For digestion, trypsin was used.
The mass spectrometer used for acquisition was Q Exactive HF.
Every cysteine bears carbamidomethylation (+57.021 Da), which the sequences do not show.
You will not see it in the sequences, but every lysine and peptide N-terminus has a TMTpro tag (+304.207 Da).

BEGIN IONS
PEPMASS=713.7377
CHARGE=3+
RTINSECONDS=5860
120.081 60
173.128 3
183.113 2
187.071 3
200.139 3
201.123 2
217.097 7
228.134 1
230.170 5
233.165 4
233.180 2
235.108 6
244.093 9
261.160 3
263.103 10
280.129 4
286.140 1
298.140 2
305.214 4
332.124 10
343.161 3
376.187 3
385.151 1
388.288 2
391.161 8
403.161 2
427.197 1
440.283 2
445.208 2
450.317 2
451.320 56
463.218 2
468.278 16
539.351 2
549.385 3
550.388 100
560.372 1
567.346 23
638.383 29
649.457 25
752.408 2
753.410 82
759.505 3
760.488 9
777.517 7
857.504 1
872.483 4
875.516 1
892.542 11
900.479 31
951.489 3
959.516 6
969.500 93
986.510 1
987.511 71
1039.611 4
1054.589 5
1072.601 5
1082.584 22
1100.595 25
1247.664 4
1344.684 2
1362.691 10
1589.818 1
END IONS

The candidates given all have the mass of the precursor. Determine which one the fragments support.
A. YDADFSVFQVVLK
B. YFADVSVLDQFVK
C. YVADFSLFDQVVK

Chosen: C (YVADFSLFDQVVK). The counts of b and y ions that match are 2 for A, 6 for B and 16 for C.

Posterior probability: 99%
Fragment ions: immonium F 120.081, internal SL-CO 173.128, internal SL-H2O 183.113, internal AD 187.071, internal QV-CO 200.139, internal SL 201.123, internal FS-H2O 217.097, internal QV 228.134, internal LF-CO 233.165, internal FS 235.108, internal DQ 244.093, internal LF 261.160, internal DF 263.103, internal VAD 286.140, cleaved tag 305.214, internal DQV 343.161, internal LFD 376.187, internal FDQ 391.161, a1 440.283, y1 451.320, internal DFSL 463.218, b1 468.278, a2 539.351, y2 550.388, b2 567.346, b3 638.383, y3 649.457, b4 753.410, y4-H2O 759.505, y4-NH3 760.488, y4 777.517, a5 872.483, y5-NH3 875.516, y5 892.542, b5 900.479, a6 959.516, b6-H2O 969.500, b6 987.511, y6 1039.611, a7 1072.601, b7-H2O 1082.584, b7 1100.595, b8 1247.664, b9-H2O 1344.684, b9 1362.691, b11 1589.818